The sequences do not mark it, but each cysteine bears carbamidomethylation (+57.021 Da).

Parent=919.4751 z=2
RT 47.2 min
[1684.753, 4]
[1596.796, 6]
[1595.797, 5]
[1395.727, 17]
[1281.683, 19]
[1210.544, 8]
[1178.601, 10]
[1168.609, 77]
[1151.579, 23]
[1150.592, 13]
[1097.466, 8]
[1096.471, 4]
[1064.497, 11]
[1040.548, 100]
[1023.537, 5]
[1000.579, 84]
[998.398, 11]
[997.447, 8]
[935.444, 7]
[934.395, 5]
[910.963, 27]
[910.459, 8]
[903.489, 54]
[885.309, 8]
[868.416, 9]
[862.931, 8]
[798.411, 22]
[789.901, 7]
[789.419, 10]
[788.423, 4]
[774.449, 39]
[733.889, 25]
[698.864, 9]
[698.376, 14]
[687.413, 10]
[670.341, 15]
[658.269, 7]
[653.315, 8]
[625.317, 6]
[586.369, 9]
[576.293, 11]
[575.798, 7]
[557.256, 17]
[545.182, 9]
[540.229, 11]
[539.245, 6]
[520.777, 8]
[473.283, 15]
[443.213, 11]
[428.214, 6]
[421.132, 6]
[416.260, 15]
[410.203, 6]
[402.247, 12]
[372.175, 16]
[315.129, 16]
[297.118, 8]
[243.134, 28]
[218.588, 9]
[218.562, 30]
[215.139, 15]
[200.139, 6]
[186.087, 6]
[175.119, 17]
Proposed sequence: LEEANIQHESTLANLR
Posterior probability: 0.99
Not ruled out: none close
Theoretical neutral mass: 1836.9330 Da
Precursor error: +1.4 ppm
Explained intensity: 73%
Backbone bonds with an ion: 14 of 15
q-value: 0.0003
Measured neutral mass: 1836.936 Da
Termini: one end was not made by the enzyme
Fragment matches: y1 = 175.119; y3 = 402.247; y4 = 473.283; y5 = 586.369; y6 = 687.413; y7 = 774.449; y8 = 903.489; y9 = 1040.548; y9(2+) = 520.777; y10 = 1168.609; y11 = 1281.683; y12 = 1395.727; y12(2+) = 698.376; y13(2+) = 733.889; y14 = 1595.797; y15(2+) = 862.931; b2 = 243.134; b3 = 372.175; b4 = 443.213; b5 = 557.256; b6 = 670.341; b7 = 798.411; b8 = 935.444; b9 = 1064.497; y9-NH3 = 1023.537; y10-H2O = 1150.592; y10-NH3 = 1151.579; y10-H2O(2+) = 575.798; y10-NH3(2+) = 576.293; y14-NH3(2+) = 789.901; b5-H2O = 539.245; b5-NH3 = 540.229; b6-NH3 = 653.315; a2 = 215.139; parent-H2O(2+) = 910.459; parent-NH3(2+) = 910.963; internal AN = 186.087; internal EAN-H2O = 297.118; internal EAN = 315.129; internal EANI = 428.214; y14 iso1 = 1596.796

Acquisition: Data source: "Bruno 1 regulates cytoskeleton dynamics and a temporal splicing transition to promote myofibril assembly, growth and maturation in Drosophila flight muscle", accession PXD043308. The sample derives from Drosophila melanogaster. The sample: material: flight muscle. Proteins were subjected to digestion with trypsin. Peptides were fragmented with HCD and the spectra were recorded on Q Exactive HF.